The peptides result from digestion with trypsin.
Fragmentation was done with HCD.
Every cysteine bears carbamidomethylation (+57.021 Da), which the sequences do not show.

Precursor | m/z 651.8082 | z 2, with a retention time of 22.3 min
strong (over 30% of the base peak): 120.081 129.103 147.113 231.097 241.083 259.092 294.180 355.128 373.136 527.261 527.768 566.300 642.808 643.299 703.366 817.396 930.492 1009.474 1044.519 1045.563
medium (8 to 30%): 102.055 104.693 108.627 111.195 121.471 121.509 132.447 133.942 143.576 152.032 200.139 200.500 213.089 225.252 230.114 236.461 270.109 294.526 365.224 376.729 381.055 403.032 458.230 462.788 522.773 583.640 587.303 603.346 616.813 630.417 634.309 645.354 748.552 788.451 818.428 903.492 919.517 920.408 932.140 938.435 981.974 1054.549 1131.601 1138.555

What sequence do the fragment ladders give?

At charge 2+, a precursor m/z of 651.8082 gives a neutral mass of 1301.602 Da.

y series (read from the C-terminus; start 19.018, water plus a proton):
y1 147.113: +128.095 = K
y2 294.180: +147.067 = F
y3 365.224: +71.044 = A
y5 566.300: +201.076 = perhaps N + S (order unknown)
y6 703.366: +137.066 = H
y7 817.396: +114.030 = N
y8 930.492: +113.096 = L/I
y9 1044.519: +114.027 = N
Interval from the last y ion to the full peptide (MH+): 258.09 = a gap consistent with E + E

b series, N-terminal end first, starting from the mass of a proton (1.007):
b2 259.092: +258.085 = a gap consistent with E + E
b3 373.136: +114.044 = N

Together the steps give (258.085 Da)NLNH(201.076 Da)AFK, with each open stretch written as its mass. Leu and Ile weigh the same, so both are written L.

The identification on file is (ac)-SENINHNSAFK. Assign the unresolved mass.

Gap 258.085 -> (ac)-SE (258.085)
Gap 201.076 -> NS (201.075)
Its calculated mass is 1301.600 Da, and the precursor gives 1301.602.

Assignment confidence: 0.99
Marked peaks:
* 817.396 = y7
* 231.097 = a2
* 259.092 = b2
* 373.136 = b3
* 642.808 = precursor-H2O 2+
* 147.113 = y1
* 643.299 = precursor-NH3 2+
* 1044.519 = y9
* 294.180 = y2
* 930.492 = y8
* 120.081 = immonium F
* 355.128 = b3-H2O
* 241.083 = b2-H2O
* 566.300 = y5
* 703.366 = y6
* 129.103 = y1-H2O
* 102.055 = a1
* 522.773 = y9 2+
* 365.224 = y3